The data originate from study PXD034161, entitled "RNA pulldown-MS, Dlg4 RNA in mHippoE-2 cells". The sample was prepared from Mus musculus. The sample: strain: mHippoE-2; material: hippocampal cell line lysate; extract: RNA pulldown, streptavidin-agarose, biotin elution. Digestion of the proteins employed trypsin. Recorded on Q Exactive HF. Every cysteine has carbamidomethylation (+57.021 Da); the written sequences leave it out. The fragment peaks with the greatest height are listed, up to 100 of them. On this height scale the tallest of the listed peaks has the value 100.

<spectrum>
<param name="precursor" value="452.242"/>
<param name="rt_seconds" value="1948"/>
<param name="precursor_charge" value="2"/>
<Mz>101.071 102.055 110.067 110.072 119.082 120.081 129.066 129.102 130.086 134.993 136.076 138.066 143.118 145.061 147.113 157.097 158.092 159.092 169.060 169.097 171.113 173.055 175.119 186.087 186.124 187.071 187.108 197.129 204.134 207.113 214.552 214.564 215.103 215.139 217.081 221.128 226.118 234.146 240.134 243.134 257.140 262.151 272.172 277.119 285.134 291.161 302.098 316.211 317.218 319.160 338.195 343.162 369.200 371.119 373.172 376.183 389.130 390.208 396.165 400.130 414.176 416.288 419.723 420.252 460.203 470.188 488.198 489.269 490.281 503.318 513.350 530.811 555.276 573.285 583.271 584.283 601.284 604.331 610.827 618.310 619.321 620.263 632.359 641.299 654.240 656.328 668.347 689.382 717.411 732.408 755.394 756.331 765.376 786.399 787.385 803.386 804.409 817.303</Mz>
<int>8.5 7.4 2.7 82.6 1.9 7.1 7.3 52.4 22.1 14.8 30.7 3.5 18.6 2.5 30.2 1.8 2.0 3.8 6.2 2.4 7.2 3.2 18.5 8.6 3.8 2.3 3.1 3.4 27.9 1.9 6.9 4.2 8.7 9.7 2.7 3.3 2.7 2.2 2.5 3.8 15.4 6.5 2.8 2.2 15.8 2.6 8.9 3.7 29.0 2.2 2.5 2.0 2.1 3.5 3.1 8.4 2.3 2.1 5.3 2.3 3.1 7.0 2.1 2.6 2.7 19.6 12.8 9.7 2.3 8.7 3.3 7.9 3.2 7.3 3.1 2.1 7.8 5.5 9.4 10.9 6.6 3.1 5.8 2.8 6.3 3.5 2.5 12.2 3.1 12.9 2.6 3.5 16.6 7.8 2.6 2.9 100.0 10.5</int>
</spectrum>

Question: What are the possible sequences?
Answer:
1. VN(deam)GESVIGK (99%)

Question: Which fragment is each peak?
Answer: 804.409 y8, 129.102 y1-H2O, 147.113 y1, 317.218 y3, 204.134 y2, 130.086 y1-NH3, 470.188 b5-H2O, 488.198 b5, 689.382 y7, 302.098 internal N(deam)GE, 215.103 b2, 503.318 y5, 786.399 y8-H2O, 102.055 Imm-E, 416.288 y4, 632.359 y6, 186.124 y2-H2O, 187.108 a2, 373.172 internal GESV, 460.203 a5, 787.385 y8-NH3, 389.130 internal N(deam)GES

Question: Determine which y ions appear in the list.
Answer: y1, y2, y3, y4, y5, y6, y7 and y8.

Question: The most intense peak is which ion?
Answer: The peak at m/z 804.409 is the ion y8, which here means the last 8 residues (NGESVIGK), charge 1+.

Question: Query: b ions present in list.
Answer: b2 and b5.